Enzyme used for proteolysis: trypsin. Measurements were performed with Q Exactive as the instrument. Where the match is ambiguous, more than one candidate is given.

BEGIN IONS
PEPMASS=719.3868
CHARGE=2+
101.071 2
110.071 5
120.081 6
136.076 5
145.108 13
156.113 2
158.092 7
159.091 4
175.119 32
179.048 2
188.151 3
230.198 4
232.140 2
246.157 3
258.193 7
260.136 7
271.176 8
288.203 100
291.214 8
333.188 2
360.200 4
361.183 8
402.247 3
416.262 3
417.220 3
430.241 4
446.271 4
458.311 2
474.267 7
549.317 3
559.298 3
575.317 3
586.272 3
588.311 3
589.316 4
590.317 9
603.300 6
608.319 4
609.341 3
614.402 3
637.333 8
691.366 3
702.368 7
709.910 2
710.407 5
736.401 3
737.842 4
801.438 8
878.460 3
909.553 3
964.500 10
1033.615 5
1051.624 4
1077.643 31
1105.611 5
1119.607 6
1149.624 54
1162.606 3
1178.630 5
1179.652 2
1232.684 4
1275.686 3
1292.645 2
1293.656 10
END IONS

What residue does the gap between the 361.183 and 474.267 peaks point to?
The spacing comes out at 113.084. That corresponds to leucine or isoleucine (L/I), residue mass 113.084.

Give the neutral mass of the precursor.
1436.759 Da, found by subtracting 1.00728 from the m/z and multiplying the difference by 2.

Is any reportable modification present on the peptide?
Yes, it has an iTRAQ 4-plex tag on the N-terminus.

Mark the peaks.
175.12: y(1), 232.14: y(2), 360.20: y(3), 417.22: y(4), 603.30: y(5), 702.37: y(6), 801.44: y(7), 964.50: y(8), 1178.63: y(10), 260.14: b(1), 361.18: b(2), 474.27: b(3), 637.33: b(4), 736.40: b(5), 158.09: y(1)-NH3, 586.27: y(5)-NH3, 333.19: a(2), 446.27: a(3), 609.34: a(4), 101.07: immonium Q, 136.08: immonium Y, 159.09: immonium W, 145.11: cleaved tag

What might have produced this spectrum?
(itraq4)-DTLYVVWGQGR
Reliability: very high, 99%
Lower-ranked matches: none